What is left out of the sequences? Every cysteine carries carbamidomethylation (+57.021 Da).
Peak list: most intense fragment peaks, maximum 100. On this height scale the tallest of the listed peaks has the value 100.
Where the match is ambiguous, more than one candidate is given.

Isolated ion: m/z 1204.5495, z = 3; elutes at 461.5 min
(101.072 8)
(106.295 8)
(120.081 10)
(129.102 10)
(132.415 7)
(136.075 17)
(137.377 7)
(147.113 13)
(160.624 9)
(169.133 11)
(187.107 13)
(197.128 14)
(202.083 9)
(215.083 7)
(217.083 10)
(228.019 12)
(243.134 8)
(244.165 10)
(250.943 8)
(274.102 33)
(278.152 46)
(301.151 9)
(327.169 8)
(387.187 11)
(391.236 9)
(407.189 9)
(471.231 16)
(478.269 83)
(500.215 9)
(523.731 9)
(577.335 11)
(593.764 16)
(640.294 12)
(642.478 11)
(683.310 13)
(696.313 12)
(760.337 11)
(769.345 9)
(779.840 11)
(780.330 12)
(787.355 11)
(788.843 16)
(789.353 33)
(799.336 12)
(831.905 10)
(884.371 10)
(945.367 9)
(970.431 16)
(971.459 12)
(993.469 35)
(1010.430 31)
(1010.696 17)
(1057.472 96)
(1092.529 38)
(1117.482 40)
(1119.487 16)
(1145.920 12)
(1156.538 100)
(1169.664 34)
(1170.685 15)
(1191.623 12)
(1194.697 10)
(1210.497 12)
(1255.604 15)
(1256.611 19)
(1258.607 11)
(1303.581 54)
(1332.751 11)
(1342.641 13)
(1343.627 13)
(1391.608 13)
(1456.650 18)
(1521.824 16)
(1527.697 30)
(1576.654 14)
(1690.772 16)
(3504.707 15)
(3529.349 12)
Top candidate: GQERPDDFTASVSEGIMTYANSVVSDM[Oxidation]MVSIMK (50%); else GQERPDDFTASVSEGIMTYANSVVSDMM[Oxidation]VSIMK (45%)
The site of the modification is ambiguous.
From protein: A-kinase anchor protein 3 (AKAP3, O75969); Location: 270-302; Taxon: Homo sapiens
Fragment assignments (top candidate): 101.072 (imm(Q)) | 120.081 (imm(F)) | 129.102 (y1-H2O) | 136.075 (imm(Y)) | 147.113 (y1) | 187.107 (SV internal) | 202.083 (NS internal) | 217.083 (SE internal) | 274.102 (SEG internal) | 278.152 (y2) | 301.151 (NSV internal) | 387.187 (SEGI internal) | 391.236 (y3) | 407.189 (FTAS internal) | 471.231 (b4) | 478.269 (y4) | 523.731 (b9^2) | 577.335 (y5) | 593.764 (b11-H2O^2) | 683.310 (b6) | 760.337 (b14^2) | 779.840 (b15-H2O^2) | 780.330 (b7-H2O) | 788.843 (b15^2) | 970.431 (y8) | 993.469 (y9-CH4SO) | 1057.472 (y9) | 1117.482 (b10) | 1156.538 (y10) | 1255.604 (y11) | 1256.611 (y11 M+1) | 1303.581 (b12) | 1342.641 (y12) | 1456.650 (y27-NH3^2) | 1527.697 (y14) | 1690.772 (y15)

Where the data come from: Source organism: Homo sapiens. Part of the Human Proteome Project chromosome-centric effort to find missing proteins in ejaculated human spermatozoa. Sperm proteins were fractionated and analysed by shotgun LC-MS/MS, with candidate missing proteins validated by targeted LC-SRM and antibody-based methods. Sample conditions: material: ejaculated spermatozoa. The sample was digested using trypsin. Frag. method: HCD.